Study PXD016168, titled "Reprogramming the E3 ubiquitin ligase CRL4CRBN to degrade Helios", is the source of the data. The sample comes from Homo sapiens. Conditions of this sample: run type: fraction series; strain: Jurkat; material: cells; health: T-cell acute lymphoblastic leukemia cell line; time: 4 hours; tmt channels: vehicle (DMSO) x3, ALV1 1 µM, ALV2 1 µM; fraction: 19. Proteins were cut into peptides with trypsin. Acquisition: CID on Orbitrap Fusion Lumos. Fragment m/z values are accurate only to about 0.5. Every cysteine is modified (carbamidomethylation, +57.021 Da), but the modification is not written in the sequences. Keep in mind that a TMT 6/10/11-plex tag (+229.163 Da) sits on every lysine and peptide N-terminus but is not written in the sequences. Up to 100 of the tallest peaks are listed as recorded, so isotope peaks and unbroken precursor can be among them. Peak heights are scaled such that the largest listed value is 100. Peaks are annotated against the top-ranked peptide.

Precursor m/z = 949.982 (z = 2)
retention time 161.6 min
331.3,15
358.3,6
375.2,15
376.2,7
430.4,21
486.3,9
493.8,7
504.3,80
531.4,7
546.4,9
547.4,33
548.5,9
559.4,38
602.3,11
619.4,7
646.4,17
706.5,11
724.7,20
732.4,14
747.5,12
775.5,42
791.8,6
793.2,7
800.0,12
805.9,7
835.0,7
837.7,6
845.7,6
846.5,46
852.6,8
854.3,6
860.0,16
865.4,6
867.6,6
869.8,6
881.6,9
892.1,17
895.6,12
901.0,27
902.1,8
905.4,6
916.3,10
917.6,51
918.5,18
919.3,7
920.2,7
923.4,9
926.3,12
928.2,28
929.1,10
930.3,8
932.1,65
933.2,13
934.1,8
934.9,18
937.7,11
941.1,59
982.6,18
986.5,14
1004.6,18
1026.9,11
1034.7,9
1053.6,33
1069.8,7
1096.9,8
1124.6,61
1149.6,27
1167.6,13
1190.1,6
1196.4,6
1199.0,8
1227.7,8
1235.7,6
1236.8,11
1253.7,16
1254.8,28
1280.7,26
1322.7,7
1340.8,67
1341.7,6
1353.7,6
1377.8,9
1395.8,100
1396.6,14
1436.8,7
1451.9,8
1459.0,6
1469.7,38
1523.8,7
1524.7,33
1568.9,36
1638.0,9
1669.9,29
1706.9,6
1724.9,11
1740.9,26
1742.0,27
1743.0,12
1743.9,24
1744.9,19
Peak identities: 1395.8 b11, 504.3 y4, 1340.8 y12, 1124.6 y10, 941.1 prec-H2O^2, 917.6 b7, 846.5 b6, 775.5 b5, 1469.7 y13, 559.4 b3, 1568.9 y14, 1053.6 y9, 1524.7 b12, 1149.6 b9-H2O, 1280.7 b10, 430.4 b2, 982.6 y8, 1004.6 b8, 918.5 b7 13C, 646.4 b4, 1253.7 y11, 375.2 y3, 331.3 b1, 1396.6 b11 13C, 732.4 y6, 986.5 b8-H2O, 1167.6 b9, 895.6 y7, 747.5 a5, 1724.9 b14, 602.3 y5-NH3, 1638.0 b13, 486.3 y4-H2O, 1377.8 b11-H2O, 619.4 y5, 531.4 a3, 1322.7 y12-H2O, 1341.7 y12 13C, 1706.9 b14-H2O, 358.3 y3-NH3, 1235.7 y11-H2O
ID: TVESEAASYLDQ[Deamidated]ISR 0.98
PTMs: deamidation on Q12
Chemical formula: C78[13C]4H132N19[15N]O31
Matched intensity: 59%
Backbone bonds with an ion: 14 of 14
Source protein: Proteasome activator complex subunit 3 (PSME3, P61289)
Residues: 167-181
Taxon: Homo sapiens